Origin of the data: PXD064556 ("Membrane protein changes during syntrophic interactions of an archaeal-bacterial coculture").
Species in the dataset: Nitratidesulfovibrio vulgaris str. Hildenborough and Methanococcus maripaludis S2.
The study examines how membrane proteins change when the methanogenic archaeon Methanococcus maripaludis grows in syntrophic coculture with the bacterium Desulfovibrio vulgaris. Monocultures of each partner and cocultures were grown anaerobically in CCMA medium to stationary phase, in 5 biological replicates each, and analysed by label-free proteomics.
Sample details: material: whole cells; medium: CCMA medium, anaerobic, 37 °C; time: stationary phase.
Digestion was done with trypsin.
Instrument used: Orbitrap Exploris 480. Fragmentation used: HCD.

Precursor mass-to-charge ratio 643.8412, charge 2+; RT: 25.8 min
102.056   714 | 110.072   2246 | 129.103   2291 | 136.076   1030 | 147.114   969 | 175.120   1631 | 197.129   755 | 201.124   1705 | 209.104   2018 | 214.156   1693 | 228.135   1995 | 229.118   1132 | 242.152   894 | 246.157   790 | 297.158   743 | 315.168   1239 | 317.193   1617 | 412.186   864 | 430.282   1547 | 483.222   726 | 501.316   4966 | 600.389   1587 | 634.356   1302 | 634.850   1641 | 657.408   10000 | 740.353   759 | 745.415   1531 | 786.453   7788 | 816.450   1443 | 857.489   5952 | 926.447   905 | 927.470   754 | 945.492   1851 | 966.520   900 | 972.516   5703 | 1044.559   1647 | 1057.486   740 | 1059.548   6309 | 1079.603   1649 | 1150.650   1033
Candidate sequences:
* GGLSDAEGVALAAR (confidence 99%)
Matched intensity: 66%
Backbone bonds with an ion: 11 of 13
From protein: Type I phosphodiesterase/nucleotide pyrophosphatase family protein (DVU_0155, Q72FQ8)
Ion assignments:
Imm-E	102.056
y1	175.120
internal LS	201.124
b3	228.135
y2	246.157
b4-18	297.158
b4	315.168
y3	317.193
b5-18	412.186
y4	430.282
b6-18	483.222
y5	501.316
y6	600.389
y7	657.408
y8	786.453
y9	857.489
y10	972.516
y11	1059.548